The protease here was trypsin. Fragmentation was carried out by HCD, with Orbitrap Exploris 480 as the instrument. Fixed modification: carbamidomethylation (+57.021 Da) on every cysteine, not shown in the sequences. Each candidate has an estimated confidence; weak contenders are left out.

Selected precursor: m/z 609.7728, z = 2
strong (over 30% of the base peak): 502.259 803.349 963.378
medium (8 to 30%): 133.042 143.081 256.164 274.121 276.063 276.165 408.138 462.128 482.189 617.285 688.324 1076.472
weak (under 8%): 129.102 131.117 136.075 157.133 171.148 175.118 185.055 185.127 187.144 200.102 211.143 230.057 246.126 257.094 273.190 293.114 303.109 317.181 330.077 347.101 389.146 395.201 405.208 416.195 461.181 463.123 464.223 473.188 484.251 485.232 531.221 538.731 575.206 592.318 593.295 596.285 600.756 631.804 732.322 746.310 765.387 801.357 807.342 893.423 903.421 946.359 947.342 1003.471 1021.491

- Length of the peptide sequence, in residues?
  11 residues.

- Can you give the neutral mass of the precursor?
  1217.531 Da, from (m/z − 1.00728) × 2.

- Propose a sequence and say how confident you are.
  * AAICDADPETR (99%)

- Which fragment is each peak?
  133.042,C(cam) immonium
143.081,b2
157.133,int AI-CO
175.118,y1
185.127,int AI
246.126,int IC-CO
256.164,b3
274.121,int IC
276.063,int CD
276.165,y2
347.101,int CDA
389.146,int ICD
405.208,y3
416.195,b4
462.128,int CDAD
473.188,y8-H2O++
482.189,y8++
484.251,y4-H2O
485.232,y4-NH3
502.259,y4
531.221,b5
538.731,y9++
617.285,y5
688.324,y6
803.349,y7
946.359,y8-NH3
963.378,y8
1076.472,y9